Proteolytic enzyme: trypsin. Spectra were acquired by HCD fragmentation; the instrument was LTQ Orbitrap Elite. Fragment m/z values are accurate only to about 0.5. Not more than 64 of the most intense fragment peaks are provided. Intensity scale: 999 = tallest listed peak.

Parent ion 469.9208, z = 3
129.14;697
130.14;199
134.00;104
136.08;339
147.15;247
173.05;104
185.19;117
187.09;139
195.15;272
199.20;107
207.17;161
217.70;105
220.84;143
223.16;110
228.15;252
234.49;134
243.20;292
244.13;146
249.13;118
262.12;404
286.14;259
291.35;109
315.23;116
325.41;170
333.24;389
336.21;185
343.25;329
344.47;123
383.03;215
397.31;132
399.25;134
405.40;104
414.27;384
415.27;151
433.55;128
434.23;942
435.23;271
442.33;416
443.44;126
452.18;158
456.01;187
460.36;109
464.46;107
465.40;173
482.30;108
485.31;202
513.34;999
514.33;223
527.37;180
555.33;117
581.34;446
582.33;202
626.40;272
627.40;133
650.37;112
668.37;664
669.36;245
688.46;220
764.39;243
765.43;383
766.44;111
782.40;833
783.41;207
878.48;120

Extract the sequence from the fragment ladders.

With m/z 469.9208 and charge 3+, the precursor has a neutral mass of 1406.741 Da.

y ladder, read from the C-terminal end, beginning with water plus a proton (19.018):
y1 147.15: +128.13 = K/Q
y2 262.12: +114.97 = D
y3 333.24: +71.12 = A
y4 434.23: +100.99 = T
y5 581.34: +147.11 = F
y6 668.37: +87.03 = S
y7 782.40: +114.03 = N
Delta mass, final y ion to intact peptide (MH+): 625.35 = an unread stretch

Stepping through the b ions from the N-terminus, beginning from a proton (1.007):
b2 228.15: +227.14 = possibly A + R, or K/Q + V, or L/I + N (order not shown)
b3 343.25: +115.10 = D
b5 513.34: +170.09 = possibly A + V, or G + L/I (order not shown)
b6 626.40: +113.06 = L/I

From these steps alone: [227.14 Da]D[170.09 Da]LNSFTAD(K/Q). L stands for leucine or isoleucine, which have the same mass.

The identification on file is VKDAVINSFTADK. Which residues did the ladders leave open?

- VK: calculated 227.163, observed 227.14
- AV: calculated 170.106, observed 170.09
Its calculated mass is 1406.741 Da, and the precursor gives 1406.741.

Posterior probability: 0.99
Fragment assignments:
mz,ion
147.15,y1
262.12,y2
333.24,y3
434.23,y4
581.34,y5
291.35,y5^2
668.37,y6
782.40,y7
228.15,b2
343.25,b3
513.34,b5
626.40,b6
129.14,y1-H2O
878.48,y8-NH3
405.40,b8-H2O^2
485.31,a5
315.23,a3 or y3-H2O
414.27,b4 or b8^2
435.23,y4 isotope
514.33,b5 isotope
582.33,y5 isotope
627.40,b6 isotope
669.36,y6 isotope
783.41,y7 isotope